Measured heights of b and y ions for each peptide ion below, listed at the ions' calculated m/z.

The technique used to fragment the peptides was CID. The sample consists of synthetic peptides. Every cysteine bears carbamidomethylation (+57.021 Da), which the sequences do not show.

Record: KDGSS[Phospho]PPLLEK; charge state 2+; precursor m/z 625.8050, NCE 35
244.129 7 b2
276.155 5 y2
278.094 2 b5++
326.621 1 b6++
388.183 2 b4
389.239 7 y3
431.689 4 b8++
475.733 2 y8++
502.324 3 y4
504.244 5 y9++
552.752 3 b10++
555.181 14 b5
561.758 9 y10++
599.376 7 y5
696.429 100 y6
749.287 1 b7
862.371 6 b8
863.427 6 y7
950.459 3 y8
975.455 9 b9
1007.481 12 y9
1104.497 12 b10
1122.508 12 y10

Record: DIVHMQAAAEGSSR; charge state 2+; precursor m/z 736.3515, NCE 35
229.118 3 b2
262.151 3 y2
328.187 1 b3
349.183 2 y3
406.204 17 y4
438.712 2 y9++
465.246 23 b4
469.232 1 b9++
504.232 2 y10++
533.753 1 b10++
535.247 12 y5
562.264 2 b11++
572.762 100 y11++
596.286 24 b5
605.780 4 b12++
606.284 22 y6
622.296 43 y12++
649.296 4 b13++
677.321 33 y7
678.838 98 y13++
724.345 17 b6
748.358 36 y8
795.382 18 b7
866.419 13 b8
876.417 63 y9
937.456 8 b9
1007.457 67 y10
1066.499 12 b10
1123.520 1 b11
1144.516 24 y11
1210.552 2 b12
1243.585 2 y12
1297.584 4 b13

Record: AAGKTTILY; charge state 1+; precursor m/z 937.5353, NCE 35
328.198 2 b4
408.249 1 y3
429.246 5 b5
509.297 2 y4
530.293 8 b6
610.345 3 y5
643.377 60 b7
738.440 31 y6
756.461 100 b8
795.461 5 y7

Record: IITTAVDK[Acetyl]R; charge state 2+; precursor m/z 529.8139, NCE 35
175.119 3 y1
227.175 21 b2
315.682 1 y5++
328.223 10 b3
345.224 13 y2
416.730 21 y7++
429.271 7 b4
442.758 3 b8++
460.251 24 y3
473.272 7 y8++
500.308 29 b5
559.320 57 y4
599.376 13 b6
630.357 20 y5
714.403 7 b7
731.405 21 y6
832.452 100 y7
884.509 3 b8
945.536 2 y8

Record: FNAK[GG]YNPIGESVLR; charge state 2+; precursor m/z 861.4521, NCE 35
262.119 4 b2
288.203 5 y2
333.156 5 b3
387.271 5 y3
474.303 29 y4
475.230 4 b7++
492.777 1 y9++
574.309 5 y10++
575.294 22 b4
603.346 12 y5
624.804 1 b10++
660.367 64 y6
695.378 23 y11++
730.896 52 y12++
738.357 31 b5
773.452 7 y7
774.396 2 b13++
787.918 8 y13++
852.400 44 b6
870.504 100 y8
949.453 3 b7
984.547 85 y9
1062.537 25 b8
1119.558 6 b9
1147.611 92 y10
1248.601 13 b10
1335.633 4 b11
1389.749 7 y11
1434.701 5 b12
1460.786 5 y12
1547.785 7 b13

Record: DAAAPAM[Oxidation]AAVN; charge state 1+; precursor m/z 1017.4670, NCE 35
644.271 4 b7
689.329 44 y7
715.308 13 b8
760.366 15 y8
786.345 22 b9
831.403 7 y9
885.413 100 b10
902.440 4 y10

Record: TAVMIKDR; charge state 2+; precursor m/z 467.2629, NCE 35
173.092 33 b2
175.119 12 y1
272.160 24 b3
290.146 8 y2
331.686 12 y5++
381.221 100 y6++
403.201 10 b4
418.241 30 y3
516.285 6 b5
531.325 41 y4
662.365 63 y5
759.407 16 b7
761.434 25 y6

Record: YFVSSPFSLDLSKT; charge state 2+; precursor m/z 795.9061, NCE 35
248.160 3 y2
311.139 35 b2
335.193 6 y3
410.207 14 b3
448.277 7 y4
497.239 6 b4
504.274 2 y9++
547.790 7 y10++
563.304 17 y5
584.271 10 b5
640.840 12 y12++
676.388 9 y6
681.324 2 b6
714.374 5 y13++
736.377 20 b13++
763.420 15 y7
828.393 4 b7
910.488 4 y8
915.425 4 b8
1007.541 100 y9
1028.509 11 b9
1094.573 46 y10
1143.536 12 b10
1181.605 80 y11
1256.620 13 b11
1280.673 41 y12
1343.652 13 b12